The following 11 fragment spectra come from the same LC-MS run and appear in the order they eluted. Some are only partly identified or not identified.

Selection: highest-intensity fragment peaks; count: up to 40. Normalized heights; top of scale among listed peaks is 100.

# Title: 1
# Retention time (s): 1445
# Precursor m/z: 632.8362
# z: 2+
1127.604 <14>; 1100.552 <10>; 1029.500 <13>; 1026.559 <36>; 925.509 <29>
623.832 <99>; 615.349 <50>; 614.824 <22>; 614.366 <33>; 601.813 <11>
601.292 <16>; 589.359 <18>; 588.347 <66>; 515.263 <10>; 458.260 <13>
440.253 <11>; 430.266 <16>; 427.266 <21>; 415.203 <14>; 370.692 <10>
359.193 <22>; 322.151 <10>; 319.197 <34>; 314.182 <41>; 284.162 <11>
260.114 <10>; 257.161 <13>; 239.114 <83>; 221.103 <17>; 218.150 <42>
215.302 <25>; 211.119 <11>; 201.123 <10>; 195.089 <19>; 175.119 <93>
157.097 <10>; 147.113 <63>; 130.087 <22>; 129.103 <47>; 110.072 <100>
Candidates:
#1 HTTPH[Oxidation]GVTVTAK (confidence 0.45)
#2 HTTP[Oxidation]HGVTVTAK (confidence 0.25)
The doubt is over which residue is modified.
Ions assigned for the first candidate: 110.072: immonium H; 129.103: y1-H2O+; 130.087: y1-NH3+; 147.113: y1+; 157.097: internal-GV; 201.123: y2-NH3+; 211.119: a2+; 218.150: y2+; 221.103: b2-H2O+; 239.114: b2+; 319.197: y3+; 322.151: b3-H2O+; 415.203: b8-H2O++; 515.263: b10-H2O++; 623.832: precursor-H2O++; 925.509: y9+; 1026.559: y10+; 1100.552: b11-H2O+; 1127.604: y11+

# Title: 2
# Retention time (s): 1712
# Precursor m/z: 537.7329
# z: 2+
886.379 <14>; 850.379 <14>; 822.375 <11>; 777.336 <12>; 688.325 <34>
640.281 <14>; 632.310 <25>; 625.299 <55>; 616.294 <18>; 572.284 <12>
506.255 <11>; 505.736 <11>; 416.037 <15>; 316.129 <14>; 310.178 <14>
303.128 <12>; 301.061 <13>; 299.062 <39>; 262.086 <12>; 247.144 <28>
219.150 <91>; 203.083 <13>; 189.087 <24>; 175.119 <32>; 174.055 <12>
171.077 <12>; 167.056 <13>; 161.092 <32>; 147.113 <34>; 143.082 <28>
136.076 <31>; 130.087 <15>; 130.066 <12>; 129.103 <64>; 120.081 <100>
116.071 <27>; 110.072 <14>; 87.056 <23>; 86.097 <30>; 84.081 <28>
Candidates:
#1 STNM[Oxidation]PW[Dioxidation]YK (confidence 0.90)
Ions assigned: 84.081: immonium K-NH3; 87.056: immonium N; 129.103: y1-H2O+; 130.087: y1-NH3+; 136.076: immonium Y; 147.113: y1+; 161.092: a2+; 171.077: b2-H2O+; 189.087: b2+; 303.128: b3+; 310.178: y2+; 505.736: precursor-CH4SO++; 625.299: y4+; 822.375: y6-CH4SO+; 886.379: y6+

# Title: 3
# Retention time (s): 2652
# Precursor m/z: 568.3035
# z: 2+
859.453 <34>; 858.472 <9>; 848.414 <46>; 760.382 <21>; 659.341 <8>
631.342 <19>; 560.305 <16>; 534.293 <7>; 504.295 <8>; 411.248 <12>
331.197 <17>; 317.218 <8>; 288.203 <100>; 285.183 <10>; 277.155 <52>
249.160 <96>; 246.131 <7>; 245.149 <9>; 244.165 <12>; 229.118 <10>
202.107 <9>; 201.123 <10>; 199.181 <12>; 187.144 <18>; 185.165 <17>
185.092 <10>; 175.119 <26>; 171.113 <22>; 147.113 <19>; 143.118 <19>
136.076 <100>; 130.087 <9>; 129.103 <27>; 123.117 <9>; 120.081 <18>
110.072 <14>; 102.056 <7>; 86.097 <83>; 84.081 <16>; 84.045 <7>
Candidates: none found

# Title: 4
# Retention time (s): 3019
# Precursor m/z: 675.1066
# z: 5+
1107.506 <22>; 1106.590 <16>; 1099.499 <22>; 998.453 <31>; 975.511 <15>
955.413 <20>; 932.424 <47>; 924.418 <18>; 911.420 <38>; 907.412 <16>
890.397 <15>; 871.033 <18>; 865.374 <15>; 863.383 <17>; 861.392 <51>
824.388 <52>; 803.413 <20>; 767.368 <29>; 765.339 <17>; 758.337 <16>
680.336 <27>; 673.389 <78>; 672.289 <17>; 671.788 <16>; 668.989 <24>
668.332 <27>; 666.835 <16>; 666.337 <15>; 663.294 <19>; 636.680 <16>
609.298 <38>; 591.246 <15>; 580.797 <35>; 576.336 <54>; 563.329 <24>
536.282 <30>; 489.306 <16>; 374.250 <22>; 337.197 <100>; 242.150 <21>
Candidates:
#1 NAGGGHYNHC[Propionamide]LFWNTLC[Carbamidomethyl]NHESSGAPSGTLAK (confidence 0.30)
Ions assigned: 337.197: y7++; 489.306: y5+; 576.336: y6+; 671.788: b12++; 672.289: b12++ isotope; 673.389: y7+; 758.337: y15++; 863.383: b15-H2O++; 975.511: y11+

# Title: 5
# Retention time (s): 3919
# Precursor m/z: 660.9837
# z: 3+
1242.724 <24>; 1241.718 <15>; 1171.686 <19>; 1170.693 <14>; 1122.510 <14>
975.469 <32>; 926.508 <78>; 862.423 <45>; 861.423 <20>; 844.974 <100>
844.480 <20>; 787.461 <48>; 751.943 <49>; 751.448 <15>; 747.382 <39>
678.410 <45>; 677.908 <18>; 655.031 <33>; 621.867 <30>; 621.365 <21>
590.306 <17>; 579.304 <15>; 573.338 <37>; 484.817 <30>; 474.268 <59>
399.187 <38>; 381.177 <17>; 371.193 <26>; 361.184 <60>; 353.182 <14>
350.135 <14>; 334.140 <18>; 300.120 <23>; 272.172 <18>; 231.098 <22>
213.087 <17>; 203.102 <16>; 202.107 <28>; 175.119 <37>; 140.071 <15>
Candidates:
#1 ETSVITEVM[Oxidation]NNC[Propionamide]VLGER (confidence 0.90)
Ions assigned: 175.119: y1+; 203.102: a2+; 213.087: b2-H2O+; 231.098: b2+; 300.120: b3-H2O+; 361.184: y3+; 399.187: b4-H2O+; 474.268: y4+; 573.338: y5+; 747.382: y6+; 861.423: y7+; 975.469: y8+; 1122.510: y9+

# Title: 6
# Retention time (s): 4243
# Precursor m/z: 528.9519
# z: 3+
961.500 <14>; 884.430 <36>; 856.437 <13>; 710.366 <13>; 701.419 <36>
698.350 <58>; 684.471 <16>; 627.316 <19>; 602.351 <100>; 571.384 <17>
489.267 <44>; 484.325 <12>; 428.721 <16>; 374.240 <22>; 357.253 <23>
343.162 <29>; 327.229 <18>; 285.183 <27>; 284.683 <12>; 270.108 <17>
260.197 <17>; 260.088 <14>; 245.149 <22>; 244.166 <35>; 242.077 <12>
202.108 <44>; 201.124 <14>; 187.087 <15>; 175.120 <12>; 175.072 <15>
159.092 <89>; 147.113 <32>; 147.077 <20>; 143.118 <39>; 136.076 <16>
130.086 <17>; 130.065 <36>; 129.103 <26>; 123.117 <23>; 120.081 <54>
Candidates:
#1 SSFK[Methyl]YAWVLDNLK (confidence 0.85)
Ions assigned: 120.081: immonium F; 129.103: y1-H2O+; 130.086: y1-NH3+; 136.076: immonium Y; 147.077: a2+; 147.113: y1+; 159.092: immonium W; 175.072: b2+; 260.197: y2+; 343.162: internal-LDN; 374.240: y3+; 489.267: y4+; 602.351: y5+; 627.316: b5+; 698.350: b6+; 701.419: y6+; 856.437: a7+; 884.430: b7+

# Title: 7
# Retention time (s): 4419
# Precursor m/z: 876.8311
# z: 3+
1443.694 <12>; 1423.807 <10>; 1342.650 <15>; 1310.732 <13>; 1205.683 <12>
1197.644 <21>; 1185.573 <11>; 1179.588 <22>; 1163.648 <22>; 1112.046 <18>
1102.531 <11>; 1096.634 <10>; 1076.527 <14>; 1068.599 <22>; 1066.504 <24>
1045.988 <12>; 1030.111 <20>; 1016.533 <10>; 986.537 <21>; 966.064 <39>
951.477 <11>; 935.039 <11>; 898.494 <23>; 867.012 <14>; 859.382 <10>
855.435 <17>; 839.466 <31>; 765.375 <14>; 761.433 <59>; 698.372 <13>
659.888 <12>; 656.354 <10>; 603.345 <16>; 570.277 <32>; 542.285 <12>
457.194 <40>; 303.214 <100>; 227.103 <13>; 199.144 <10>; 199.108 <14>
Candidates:
#1 TPEEIKPTPIVIIEGLHPFVDKR (confidence 0.98)
Ions assigned: 199.108: b2+; 227.103: internal-PE; 303.214: y2+; 457.194: b4+; 542.285: a5+; 570.277: b5+; 603.345: b11++; 659.888: b12++; 698.372: b6+; 761.433: y6+; 867.012: y15++; 898.494: y7+; 966.064: y17++; 1030.111: y18++; 1068.599: y9+; 1163.648: b21++; 1197.644: y10+; 1205.683: b11+; 1310.732: y11+; 1423.807: y12+

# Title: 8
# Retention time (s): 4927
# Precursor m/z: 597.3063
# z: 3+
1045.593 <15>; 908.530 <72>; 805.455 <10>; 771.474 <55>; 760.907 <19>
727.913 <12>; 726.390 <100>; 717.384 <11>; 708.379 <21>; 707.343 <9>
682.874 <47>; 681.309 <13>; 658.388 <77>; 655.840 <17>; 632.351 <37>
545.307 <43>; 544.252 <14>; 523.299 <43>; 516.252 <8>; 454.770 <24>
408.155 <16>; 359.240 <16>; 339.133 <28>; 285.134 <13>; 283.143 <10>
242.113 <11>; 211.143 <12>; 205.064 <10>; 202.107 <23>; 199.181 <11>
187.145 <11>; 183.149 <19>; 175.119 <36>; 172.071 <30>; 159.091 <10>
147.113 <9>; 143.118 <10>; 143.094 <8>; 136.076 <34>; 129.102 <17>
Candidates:
#1 [Formyl]-YFSTAFHHILGEAIR (confidence 0.80)
Ions assigned: 136.076: immonium Y; 175.119: y1+; 285.134: internal-FH; 339.133: b2+; 359.240: y3+; 408.155: b3-H2O+; 454.770: y8++; 523.299: y9++; 545.307: y5+; 632.351: y11++; 658.388: y6+; 682.874: y12++; 717.384: y13-H2O++; 726.390: y13++; 771.474: y7+; 908.530: y8+; 1045.593: y9+

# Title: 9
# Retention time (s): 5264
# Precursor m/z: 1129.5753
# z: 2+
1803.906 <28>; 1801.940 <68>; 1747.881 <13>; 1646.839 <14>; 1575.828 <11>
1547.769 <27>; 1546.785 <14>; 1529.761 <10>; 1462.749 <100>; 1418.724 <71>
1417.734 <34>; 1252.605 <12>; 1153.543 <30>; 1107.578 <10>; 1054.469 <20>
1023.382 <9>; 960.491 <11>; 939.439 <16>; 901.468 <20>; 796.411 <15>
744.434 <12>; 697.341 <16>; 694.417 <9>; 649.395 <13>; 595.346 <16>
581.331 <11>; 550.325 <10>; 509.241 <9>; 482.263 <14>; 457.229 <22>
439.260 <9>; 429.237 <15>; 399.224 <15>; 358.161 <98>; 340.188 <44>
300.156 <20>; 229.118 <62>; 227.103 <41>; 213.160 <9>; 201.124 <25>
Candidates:
#1 VEEVPELPLVVDTSLETC[Propionamide]SK (confidence 0.70)
Ions assigned: 201.124: a2+; 213.160: internal-LV; 227.103: internal-PE; 229.118: b2+; 340.188: internal-PEL; 358.161: b3+; 429.237: a4+; 457.229: b4+; 509.241: y4+; 550.325: internal-PELPL; 649.395: internal-PELPLV; 796.411: b7+; 901.468: y16++; 939.439: y8+; 1054.469: y9+; 1153.543: y10+; 1252.605: y11+; 1462.749: y13+; 1575.828: y14+; 1801.940: y16+

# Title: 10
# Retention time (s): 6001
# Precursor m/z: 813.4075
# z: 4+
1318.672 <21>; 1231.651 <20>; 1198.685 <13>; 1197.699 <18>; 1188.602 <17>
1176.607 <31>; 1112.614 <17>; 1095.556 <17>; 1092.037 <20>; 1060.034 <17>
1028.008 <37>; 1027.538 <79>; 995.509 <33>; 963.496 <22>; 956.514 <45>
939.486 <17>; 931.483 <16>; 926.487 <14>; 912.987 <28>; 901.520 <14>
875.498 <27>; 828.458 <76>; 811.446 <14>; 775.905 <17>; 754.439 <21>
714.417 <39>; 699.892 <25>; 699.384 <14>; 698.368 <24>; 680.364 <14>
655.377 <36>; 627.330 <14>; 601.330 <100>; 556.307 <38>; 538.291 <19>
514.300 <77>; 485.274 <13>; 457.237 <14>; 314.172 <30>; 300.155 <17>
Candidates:
#1 EALLEAALDAAEGADMLM[Dioxidation]VKPGM[Oxidation]PYLDVIR (confidence 0.15)
#2 EALLEAALDAAEGADM[Dioxidation]LMVKPGM[Oxidation]PYLDVIR (confidence 0.15)
#3 EALLEAALDAAEGADM[Dioxidation]LMVKP[Oxidation]GMPYLDVIR (confidence 0.10)
The doubt is over which residue is modified.
Ions assigned for the first candidate: 300.155: internal-ALD; 314.172: b3+; 485.274: y4-NH3+; 538.291: b5-H2O+; 556.307: b5+; 627.330: b6+; 680.364: b7-H2O+; 698.368: b7+; 811.446: b8+; 875.498: y7+; 926.487: b9+; 931.483: y16-CH4SO++; 963.496: y16++; 1060.034: y19-CH4SO++; 1092.037: y19++; 1112.614: y10-CH4SO+; 1176.607: y10+

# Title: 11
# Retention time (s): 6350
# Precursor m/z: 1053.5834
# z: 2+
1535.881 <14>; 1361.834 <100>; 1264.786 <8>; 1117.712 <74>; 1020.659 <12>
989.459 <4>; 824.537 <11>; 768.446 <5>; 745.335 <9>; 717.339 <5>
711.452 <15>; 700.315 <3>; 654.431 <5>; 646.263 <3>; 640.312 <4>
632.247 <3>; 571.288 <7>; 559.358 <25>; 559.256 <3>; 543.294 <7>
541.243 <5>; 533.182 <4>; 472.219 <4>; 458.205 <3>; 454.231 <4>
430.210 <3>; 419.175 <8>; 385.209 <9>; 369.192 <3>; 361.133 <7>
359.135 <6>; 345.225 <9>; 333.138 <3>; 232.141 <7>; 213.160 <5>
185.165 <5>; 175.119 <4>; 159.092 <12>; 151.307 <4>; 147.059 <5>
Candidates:
#1 LVGDWC[Propionamide]PFPPVLGPLVLGR (confidence 0.90)
Ions assigned: 159.092: immonium W; 175.119: y1+; 185.165: a2+; 213.160: b2+; 232.141: y2+; 333.138: internal-WC[Propionamide]-CO; 345.225: y3+; 359.135: internal-GDW; 361.133: internal-WC[Propionamide]; 385.209: b4+; 419.175: internal-C[Propionamide]PF; 458.205: internal-VGDW; 533.182: internal-GDWC[Propionamide]; 543.294: a5+; 559.358: y11++; 571.288: b5+; 654.431: y6+; 711.452: y7+; 717.339: a6+; 745.335: b6+; 768.446: y14++; 824.537: y8+; 989.459: b8+; 1020.659: y10+; 1117.712: y11+; 1264.786: y12+; 1361.834: y13+; 1535.881: y14+

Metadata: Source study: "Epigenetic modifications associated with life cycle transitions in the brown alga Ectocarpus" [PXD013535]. The sample was obtained from Ectocarpus siliculosus. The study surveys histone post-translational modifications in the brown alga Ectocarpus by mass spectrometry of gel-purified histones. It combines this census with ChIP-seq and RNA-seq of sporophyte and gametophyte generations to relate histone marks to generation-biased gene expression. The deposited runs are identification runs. Histones acid-extracted from isolated nuclei, TCA-precipitated, separated on 14% SDS-PAGE; bands excised and digested with trypsin/LysC (or chymotrypsin, ArgC, elastase); nanoLC-MS/MS on Q Exactive HF-X or TripleTOF 6600, Mascot search. Experimental condition: strain: Ec32; material: histones from isolated nuclei; extract: acid-extracted histones, SDS-PAGE gel band, protease digest. The proteins underwent trypsin digestion. Recorded with HCD fragmentation (instrument: Q Exactive HF-X).